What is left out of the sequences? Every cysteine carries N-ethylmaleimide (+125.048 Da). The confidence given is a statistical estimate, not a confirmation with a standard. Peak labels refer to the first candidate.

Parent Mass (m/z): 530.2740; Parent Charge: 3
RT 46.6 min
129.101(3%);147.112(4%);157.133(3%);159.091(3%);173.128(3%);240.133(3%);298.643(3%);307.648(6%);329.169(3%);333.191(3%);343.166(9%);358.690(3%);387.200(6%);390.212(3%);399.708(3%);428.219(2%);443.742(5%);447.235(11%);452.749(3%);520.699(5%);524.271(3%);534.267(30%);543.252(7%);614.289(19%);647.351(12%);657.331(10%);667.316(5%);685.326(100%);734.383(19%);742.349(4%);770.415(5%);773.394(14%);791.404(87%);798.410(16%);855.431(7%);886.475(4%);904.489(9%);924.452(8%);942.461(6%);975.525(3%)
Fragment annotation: 685.33 is b6 | 791.40 is y8 | 534.27 is y5 | 614.29 is b5 | 734.38 is y7 | 798.41 is b7 | 773.39 is y8-18 | 647.35 is y6 | 447.24 is y4 | 657.33 is a6 | 904.49 is y9 | 343.17 is b6(2+) | 924.45 is b9-18 | 543.25 is b4 | 855.43 is b8 | 942.46 is b9 | 307.65 is b5(2+) | 387.20 is y8-18(2+) | 770.42 is a7 | 667.32 is b6-18 | 443.74 is y9-18(2+) | 886.48 is y9-18 | 147.11 is y1 | 333.19 is y2 | 975.53 is y10 | 298.64 is b5-18(2+) | 358.69 is y7-18(2+) | 524.27 is precursor-18(3+) | 390.21 is y3 | 129.10 is y1-18 | 159.09 is imm(W) | 399.71 is b7(2+) | 452.75 is y9(2+) | 428.22 is b8(2+)
Matches:
1. ERQEAAIGSLSGGWK (confidence 0.99)
Modified residues: none; Theoretical neutral mass: 1587.8005 Da; Bonds covered: 11 of 14; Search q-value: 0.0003; Measured neutral mass: 1587.800 Da

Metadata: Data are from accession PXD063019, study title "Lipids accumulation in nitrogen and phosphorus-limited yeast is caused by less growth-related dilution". The study's record names Yarrowia lipolytica and Rhodotorula toruloides. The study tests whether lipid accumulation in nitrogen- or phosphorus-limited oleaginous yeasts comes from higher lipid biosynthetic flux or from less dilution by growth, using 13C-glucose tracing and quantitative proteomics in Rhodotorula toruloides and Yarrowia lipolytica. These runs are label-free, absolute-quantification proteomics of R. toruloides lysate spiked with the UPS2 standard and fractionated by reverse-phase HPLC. Conditions of this sample: strain: IFO0880; material: cells; method: label-free data-dependent acquisition, Orbitrap Fusion Lumos. Protein digestion was performed with trypsin. Which fragmentation method? HCD.